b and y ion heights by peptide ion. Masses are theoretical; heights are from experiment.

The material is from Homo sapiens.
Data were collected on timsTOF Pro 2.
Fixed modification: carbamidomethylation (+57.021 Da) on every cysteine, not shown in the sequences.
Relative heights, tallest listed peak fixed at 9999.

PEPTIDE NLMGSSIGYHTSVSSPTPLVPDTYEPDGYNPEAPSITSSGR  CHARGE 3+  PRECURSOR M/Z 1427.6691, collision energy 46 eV
503.2282;3825[b5] 717.8377;9999[b14 2+]
761.3538;3935[b15 2+] 804.4210;4699[y8]
824.3841;9291[y16 2+] 875.4581;3769[y9]
923.4291;6664[b9] 1015.0066;7211[b20 2+]
1063.5330;492[b21 2+] 1101.5535;3115[y11]
1127.0007;3825[y21 2+] 1215.5964;1147[y12]
1281.6034;9232[y24 2+] 1434.6682;7597[b14]
1647.7609;1093[y16]

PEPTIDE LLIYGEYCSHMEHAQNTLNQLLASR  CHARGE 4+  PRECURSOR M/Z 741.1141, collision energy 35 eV
333.1881;7865[y3] 340.2595;7646[b3]
446.2722;8529[y4] 559.3562;7719[y5]
687.4148;3603[y6] 797.9185;7206[y14 2+]
801.4577;9999[y7] 914.5418;7865[y8]
931.9681;9189[y16 2+] 975.4841;7060[y17 2+]
1015.5895;7280[y9] 1055.4995;3823[y18 2+]
1129.6324;5439[y10] 1137.0311;5956[y19 2+]
1138.0172;3823[b19 2+] 1230.0631;6030[y21 2+]
1257.6909;3823[y11] 1311.5948;6616[y22 2+]
1328.7281;9706[y12]

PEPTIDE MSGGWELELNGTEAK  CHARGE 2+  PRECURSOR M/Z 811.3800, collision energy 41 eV
347.1925;3466[y3] 519.2020;3029[b5]
619.3046;6567[y6] 648.2446;2663[b6]
732.3887;1861[y7] 761.3287;1861[b7]
861.4312;2445[y8] 890.3713;3320[b8]
974.5153;9999[y9] 1003.4553;1204[b9]
1103.5579;4087[y10] 1289.6372;3320[y11]
1403.6802;2956[y13] 1490.7122;1058[y14]